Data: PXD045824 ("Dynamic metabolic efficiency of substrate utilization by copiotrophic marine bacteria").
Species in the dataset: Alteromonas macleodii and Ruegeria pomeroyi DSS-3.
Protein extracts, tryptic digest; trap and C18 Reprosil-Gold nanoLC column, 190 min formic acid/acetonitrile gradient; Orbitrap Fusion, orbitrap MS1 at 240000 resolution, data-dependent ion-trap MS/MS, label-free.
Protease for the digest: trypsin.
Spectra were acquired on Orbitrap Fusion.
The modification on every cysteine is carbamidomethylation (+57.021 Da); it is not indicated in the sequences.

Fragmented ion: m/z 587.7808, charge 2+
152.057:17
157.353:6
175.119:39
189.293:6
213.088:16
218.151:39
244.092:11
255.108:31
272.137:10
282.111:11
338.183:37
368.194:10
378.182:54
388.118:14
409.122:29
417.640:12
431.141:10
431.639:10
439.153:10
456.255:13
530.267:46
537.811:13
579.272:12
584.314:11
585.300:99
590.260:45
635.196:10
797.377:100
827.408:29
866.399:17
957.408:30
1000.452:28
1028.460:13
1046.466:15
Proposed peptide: DRLAEPDCAK [0.99]
Mods: only the fixed ones; Formula: C47H79N15O18S; Calculated mass: 1173.5448 Da; Precursor mass error: +1.9 ppm; Explained intensity: 64%; Bonds covered: 7 of 9; Protein match: Adenylate kinase (adk-2, Q5LSF6); Residues: 79-88; Organism: Ruegeria pomeroyi; Residues the ladder does not order: L3-A4, P6-D7
Assigned peaks: b7 (797.377), b5 (585.300), y3 (378.182), y9++ (530.267), y5 (590.260), y2 (218.151), b2-NH3 (255.108), b8 (957.408), a9 (1000.452), PD internal (213.088), b9 (1028.460), b4 (456.255), parent-NH3++ (579.272), b3-NH3 (368.194), b2 (272.137)